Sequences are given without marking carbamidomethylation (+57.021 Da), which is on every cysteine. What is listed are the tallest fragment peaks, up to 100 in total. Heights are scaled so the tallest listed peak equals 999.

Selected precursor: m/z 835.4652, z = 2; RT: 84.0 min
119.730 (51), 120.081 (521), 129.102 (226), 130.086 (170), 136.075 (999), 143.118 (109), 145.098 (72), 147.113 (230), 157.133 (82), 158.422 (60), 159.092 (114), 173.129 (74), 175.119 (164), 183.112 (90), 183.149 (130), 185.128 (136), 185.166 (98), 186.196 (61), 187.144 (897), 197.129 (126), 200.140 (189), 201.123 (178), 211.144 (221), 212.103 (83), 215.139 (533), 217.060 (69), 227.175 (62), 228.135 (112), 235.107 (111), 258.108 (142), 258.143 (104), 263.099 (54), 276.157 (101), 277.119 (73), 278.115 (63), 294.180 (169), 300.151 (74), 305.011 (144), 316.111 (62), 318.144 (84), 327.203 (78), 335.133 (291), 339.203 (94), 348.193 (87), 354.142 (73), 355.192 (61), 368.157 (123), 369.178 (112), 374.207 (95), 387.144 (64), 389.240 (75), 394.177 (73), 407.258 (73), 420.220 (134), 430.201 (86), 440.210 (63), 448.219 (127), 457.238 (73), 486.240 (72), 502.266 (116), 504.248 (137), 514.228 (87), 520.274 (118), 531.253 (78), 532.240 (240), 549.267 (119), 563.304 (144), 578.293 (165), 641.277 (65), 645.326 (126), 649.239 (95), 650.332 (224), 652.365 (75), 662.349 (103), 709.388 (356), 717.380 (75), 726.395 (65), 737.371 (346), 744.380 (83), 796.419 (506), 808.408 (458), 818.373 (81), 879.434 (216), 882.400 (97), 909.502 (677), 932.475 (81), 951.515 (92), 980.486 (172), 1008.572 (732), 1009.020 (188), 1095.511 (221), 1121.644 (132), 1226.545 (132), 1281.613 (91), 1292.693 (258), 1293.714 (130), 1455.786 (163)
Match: TLYGNIVLSGGSTLFK
Match confidence: firm
Competing matches: none in contention
Formula: C77H124N18O23; Mass error: +4.3 ppm; Observed mass: 1668.916 Da; Residues the ladder does not order: T1-L2, Y3-N5, G11-L14
Annotation:
136.08	Imm-Y
187.14	a2
1008.57	y10
909.50	y9
215.14	b2
120.08	Imm-F
796.42	y8
709.39	y7
335.13	int. YGN
532.24	b5-17
147.11	y1
129.10	y1-18
200.14	int. NI-28
201.12	int. LS
130.09	y1-17
294.18	y2
1455.79	y14
1121.64	y11
448.22	int. LYGN
197.13	b2-18
645.33	b6-17
549.27	b5
228.14	int. NI
258.14	int. LSG
662.35	b6
183.11	int. LS-18
327.20	int. NIV
531.25	b5-18
652.37	y6
173.13	int. LS-28

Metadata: Proteolytic enzyme: trypsin. Spectra were acquired by HCD fragmentation; the instrument was Q Exactive HF-X.